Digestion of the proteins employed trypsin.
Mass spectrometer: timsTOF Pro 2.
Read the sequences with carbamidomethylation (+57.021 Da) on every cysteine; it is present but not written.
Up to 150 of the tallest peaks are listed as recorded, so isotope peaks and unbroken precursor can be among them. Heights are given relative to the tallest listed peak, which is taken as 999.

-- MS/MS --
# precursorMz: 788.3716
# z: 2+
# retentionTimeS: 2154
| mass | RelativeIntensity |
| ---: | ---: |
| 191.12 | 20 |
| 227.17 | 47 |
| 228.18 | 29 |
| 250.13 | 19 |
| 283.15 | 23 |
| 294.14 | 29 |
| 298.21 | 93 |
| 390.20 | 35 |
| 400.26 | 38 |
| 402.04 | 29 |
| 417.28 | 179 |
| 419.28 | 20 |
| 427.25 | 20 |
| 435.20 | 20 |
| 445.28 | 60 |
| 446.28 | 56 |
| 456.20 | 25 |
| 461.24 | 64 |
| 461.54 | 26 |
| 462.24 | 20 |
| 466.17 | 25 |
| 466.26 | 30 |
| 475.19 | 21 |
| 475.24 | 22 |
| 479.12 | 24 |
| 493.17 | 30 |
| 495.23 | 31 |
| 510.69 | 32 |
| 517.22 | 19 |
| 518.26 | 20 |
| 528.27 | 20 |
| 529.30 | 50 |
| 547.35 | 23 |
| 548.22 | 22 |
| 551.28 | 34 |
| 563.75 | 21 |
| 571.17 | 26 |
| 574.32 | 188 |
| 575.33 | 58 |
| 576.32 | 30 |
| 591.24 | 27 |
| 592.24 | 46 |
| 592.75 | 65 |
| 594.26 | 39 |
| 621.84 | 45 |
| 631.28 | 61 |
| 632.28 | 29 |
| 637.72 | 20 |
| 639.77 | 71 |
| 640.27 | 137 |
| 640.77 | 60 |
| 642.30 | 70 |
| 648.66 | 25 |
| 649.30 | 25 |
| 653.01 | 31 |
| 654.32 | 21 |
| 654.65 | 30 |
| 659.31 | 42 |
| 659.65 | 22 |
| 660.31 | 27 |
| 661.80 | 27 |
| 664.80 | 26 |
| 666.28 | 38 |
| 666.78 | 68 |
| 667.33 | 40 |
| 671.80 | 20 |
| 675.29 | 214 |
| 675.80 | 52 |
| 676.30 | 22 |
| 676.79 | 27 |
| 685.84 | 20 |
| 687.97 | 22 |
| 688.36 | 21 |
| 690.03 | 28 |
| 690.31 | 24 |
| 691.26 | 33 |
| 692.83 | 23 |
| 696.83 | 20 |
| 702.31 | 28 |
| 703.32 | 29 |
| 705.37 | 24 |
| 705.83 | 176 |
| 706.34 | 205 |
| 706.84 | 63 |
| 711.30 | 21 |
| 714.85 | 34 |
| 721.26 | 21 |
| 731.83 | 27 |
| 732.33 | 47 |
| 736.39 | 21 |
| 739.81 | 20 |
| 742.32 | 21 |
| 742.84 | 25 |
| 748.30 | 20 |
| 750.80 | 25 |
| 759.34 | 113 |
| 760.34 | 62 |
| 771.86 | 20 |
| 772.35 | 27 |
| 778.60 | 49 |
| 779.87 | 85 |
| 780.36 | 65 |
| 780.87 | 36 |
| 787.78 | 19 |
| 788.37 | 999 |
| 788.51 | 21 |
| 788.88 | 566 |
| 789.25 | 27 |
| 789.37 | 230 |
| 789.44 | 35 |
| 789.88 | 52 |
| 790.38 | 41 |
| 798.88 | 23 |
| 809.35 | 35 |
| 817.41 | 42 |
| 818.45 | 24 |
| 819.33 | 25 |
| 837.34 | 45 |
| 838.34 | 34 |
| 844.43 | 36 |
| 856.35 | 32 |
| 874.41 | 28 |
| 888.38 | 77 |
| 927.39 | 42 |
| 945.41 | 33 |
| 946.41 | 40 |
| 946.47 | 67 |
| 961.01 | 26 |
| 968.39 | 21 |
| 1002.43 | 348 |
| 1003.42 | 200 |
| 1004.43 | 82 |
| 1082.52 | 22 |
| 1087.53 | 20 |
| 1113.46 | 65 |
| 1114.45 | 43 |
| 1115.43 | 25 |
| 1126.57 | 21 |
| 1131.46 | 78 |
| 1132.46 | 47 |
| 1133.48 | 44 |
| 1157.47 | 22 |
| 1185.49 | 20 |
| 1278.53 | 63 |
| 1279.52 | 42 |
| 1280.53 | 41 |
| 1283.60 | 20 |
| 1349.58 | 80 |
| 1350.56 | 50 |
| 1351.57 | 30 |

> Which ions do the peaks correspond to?
294.14,y2
631.28,y5
702.31,y6
759.34,y7
888.38,y8
945.41,y9
1002.43,y10
1131.46,y11
1278.53,y12
639.77,y12^2+
1349.58,y13
675.29,y13^2+
731.83,y14^2+
227.17,b2
298.21,b3
445.28,b4
574.32,b5
688.36,b7
817.41,b8
874.41,b9
1082.52,b11
705.83,b14^2+
742.32,y7-NH3
927.39,y9-H2O
1113.46,y11-H2O
666.28,y13-H2O^2+
666.78,y13-NH3^2+
696.83,b14-H2O^2+
417.28,a4
779.87,parent-NH3^2+
788.37,parent^2+
461.24,internal-LAFE
462.24,internal-LAFE isotope
575.33,b5 isotope
632.28,y5 isotope
675.80,y13^2+ isotope
676.30,y13^2+ 2nd isotope
706.34,b14^2+ isotope
706.84,b14^2+ 2nd isotope
732.33,y14^2+ isotope
760.34,y7 isotope
780.36,parent-NH3^2+ isotope
780.87,parent-NH3^2+ 2nd isotope
788.88,parent^2+ isotope
789.37,parent^2+ 2nd isotope
789.88,parent^2+ 3rd isotope
1003.42,y10 isotope
1004.43,y10 2nd isotope
1279.52,y12 isotope
1280.53,y12 2nd isotope

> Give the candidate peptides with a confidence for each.
- ILAFEGGEGAHAEQF: 99%

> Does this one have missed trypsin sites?
None were missed.

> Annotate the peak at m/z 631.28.
That's y5 at m/z 631.28, in other words the last 5 residues (HAEQF), charge 1+.

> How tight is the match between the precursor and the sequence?
We calculate m/z 788.3755, so the error is -5.0 ppm.